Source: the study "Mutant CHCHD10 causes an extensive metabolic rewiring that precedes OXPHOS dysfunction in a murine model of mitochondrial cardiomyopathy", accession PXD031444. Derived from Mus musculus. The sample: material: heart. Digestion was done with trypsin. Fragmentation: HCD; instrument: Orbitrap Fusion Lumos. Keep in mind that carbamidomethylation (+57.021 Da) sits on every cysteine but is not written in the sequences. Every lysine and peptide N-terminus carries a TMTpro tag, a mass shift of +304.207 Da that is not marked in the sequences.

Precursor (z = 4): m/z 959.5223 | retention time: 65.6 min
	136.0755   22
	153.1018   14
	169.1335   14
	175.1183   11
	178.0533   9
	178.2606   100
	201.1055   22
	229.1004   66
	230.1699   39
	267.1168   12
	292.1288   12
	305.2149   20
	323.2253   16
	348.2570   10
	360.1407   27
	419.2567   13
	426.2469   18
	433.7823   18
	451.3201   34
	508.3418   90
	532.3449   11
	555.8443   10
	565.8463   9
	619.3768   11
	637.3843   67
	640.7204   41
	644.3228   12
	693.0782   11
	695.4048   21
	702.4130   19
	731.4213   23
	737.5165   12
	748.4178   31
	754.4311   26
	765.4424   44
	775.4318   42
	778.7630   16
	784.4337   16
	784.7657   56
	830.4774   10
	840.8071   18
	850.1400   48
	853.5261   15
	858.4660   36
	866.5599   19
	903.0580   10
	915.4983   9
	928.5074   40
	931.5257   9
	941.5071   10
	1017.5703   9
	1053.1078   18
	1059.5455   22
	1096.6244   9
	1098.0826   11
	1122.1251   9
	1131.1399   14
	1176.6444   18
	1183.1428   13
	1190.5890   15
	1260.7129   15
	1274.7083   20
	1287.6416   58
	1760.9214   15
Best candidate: KEPFYKVDGQSCPVPMMYQEGK (confidence 90%)
Mods: only the fixed ones
Monoisotopic mass: 3834.0301 Da
Share of listed intensity explained: 61%
Bonds covered: 17 of 21
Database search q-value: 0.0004
Protein match: Antithrombin-III (Serpinc1, P32261)
Protein's organism: Mus musculus
Observed mass: 3834.060 Da
Stretches of unproven order: P3-F4, Y5-K6, G9-Q10, P13-V14
Explained peaks:
	136.0755   22 (imm. Y)
	153.1018   14 (?)
	169.1335   14 (?)
	175.1183   11 (?)
	178.0533   9 (?)
	178.2606   100 (?)
	201.1055   22 (int. PM-CO)
	229.1004   66 (int. PM)
	230.1699   39 (?)
	267.1168   12 (?)
	292.1288   12 (int. YQ)
	305.2149   20 (whole tag)
	323.2253   16 (?)
	348.2570   10 (?)
	360.1407   27 (int. PMM)
	419.2567   13 (?)
	426.2469   18 (?)
	433.7823   18 (b2^2)
	451.3201   34 (y1)
	508.3418   90 (y2)
	532.3449   11 (?)
	555.8443   10 (b4^2)
	565.8463   9 (?)
	619.3768   11 (y3-H2O)
	637.3843   67 (y3)
	640.7204   41 (b8^3)
	644.3228   12 (y8^2)
	693.0782   11 (?)
	695.4048   21 (?)
	702.4130   19 (b10^3)
	731.4213   23 (b11^3)
	737.5165   12 (b1)
	748.4178   31 (y4-NH3)
	754.4311   26 (?)
	765.4424   44 (y4)
	775.4318   42 (?)
	778.7630   16 (?)
	784.4337   16 (?)
	784.7657   56 (b12^3)
	830.4774   10 (?)
	840.8071   18 (?)
	850.1400   48 (b14^3)
	853.5261   15 (b6^2)
	858.4660   36 (?)
	866.5599   19 (b2)
	903.0580   10 (b7^2)
	915.4983   9 (?)
	928.5074   40 (y5)
	931.5257   9 (?)
	941.5071   10 (?)
	1017.5703   9 (?)
	1053.1078   18 (b10^2)
	1059.5455   22 (y6)
	1096.6244   9 (b11^2)
	1098.0826   11 (?)
	1122.1251   9 (?)
	1131.1399   14 (?)
	1176.6444   18 (b12^2)
	1183.1428   13 (?)
	1190.5890   15 (y7)
	1260.7129   15 (?)
	1274.7083   20 (b14^2)
	1287.6416   58 (y8)
	1760.9214   15 (?)